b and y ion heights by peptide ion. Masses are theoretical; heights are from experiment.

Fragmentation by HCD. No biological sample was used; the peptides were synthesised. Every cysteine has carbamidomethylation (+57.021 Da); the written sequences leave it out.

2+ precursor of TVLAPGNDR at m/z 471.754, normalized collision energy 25
175.119	3	y_1
201.123	58	b_2
279.635	37	y_5++
290.146	1	y_2
314.207	36	b_3
315.154	3	y_6++
371.696	4	y_7++
385.245	15	b_4
404.189	1	y_3
421.230	1	y_8++
461.210	3	y_4
482.297	1	b_5
558.263	100	y_5
629.300	38	y_6
742.384	89	y_7

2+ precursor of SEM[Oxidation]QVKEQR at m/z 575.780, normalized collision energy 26
175.119	17	y_1
217.082	10	b_2
303.178	86	y_2
364.117	13	b_3
432.220	38	y_3
467.742	100	y_7++
492.176	12	b_4
560.315	74	y_4
591.244	33	b_5
659.383	48	y_5
787.442	33	y_6
848.382	40	b_7
976.440	10	b_8

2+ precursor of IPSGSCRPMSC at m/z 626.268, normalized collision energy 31
179.048	8	y_1
211.144	7	b_2
266.081	5	y_2
298.176	1	b_3
477.683	1	y_8++
494.174	3	y_4
521.199	3	y_9++
569.726	100	y_10++
650.275	2	y_5
810.306	4	y_6
897.338	6	y_7
954.359	22	y_8
1041.391	47	y_9
1073.487	1	b_10
1138.444	18	y_10

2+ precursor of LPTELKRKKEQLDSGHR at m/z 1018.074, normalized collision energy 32
175.119	33	y_1
369.199	3	y_3
441.234	3	b_4
456.231	100	y_4
677.371	2	y_11++
797.960	8	y_13++
812.401	10	y_7
838.515	5	b_7
913.006	3	y_15++
931.018	4	b_16++
941.444	4	y_8
966.609	4	b_8
1069.538	3	y_9
1197.633	6	y_10
1223.747	6	b_10
1579.917	28	b_13
1861.029	3	b_16